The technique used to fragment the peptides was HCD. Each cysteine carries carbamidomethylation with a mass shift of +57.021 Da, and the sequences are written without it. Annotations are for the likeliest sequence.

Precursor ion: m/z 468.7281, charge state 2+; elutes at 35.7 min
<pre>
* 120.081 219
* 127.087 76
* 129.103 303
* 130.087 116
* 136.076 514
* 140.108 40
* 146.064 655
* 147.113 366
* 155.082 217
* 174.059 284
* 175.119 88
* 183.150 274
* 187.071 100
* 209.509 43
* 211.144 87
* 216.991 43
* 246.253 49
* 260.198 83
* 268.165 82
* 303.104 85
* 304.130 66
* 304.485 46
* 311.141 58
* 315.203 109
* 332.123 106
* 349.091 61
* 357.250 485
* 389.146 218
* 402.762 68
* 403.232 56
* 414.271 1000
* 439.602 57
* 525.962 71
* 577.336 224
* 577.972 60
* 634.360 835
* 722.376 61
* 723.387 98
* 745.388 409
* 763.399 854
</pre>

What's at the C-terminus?
Residue: lysine (K).

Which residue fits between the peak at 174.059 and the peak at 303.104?
They sit 129.045 apart, and that matches glutamate (E) (residue mass 129.043).

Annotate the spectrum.
147.113 -> y1, 260.198 -> y2, 357.250 -> y3, 414.271 -> y4, 577.336 -> y5, 634.360 -> y6, 763.399 -> y7, 174.059 -> b1, 303.104 -> b2, 129.103 -> y1-H2O, 130.087 -> y1-NH3, 745.388 -> y7-H2O, 146.064 -> a1, 332.123 -> a3, 127.087 -> internal GP-CO, 155.082 -> internal GP, 183.150 -> internal PL-CO, 187.071 -> internal EG, 211.144 -> internal PL, 268.165 -> internal GPL, 136.076 -> imm Y

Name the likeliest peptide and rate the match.
(ac)-MEGYGPLK
Posterior probability: 0.99

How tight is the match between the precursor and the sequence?
The error is -0.6 ppm, given a calculated m/z of 468.7284.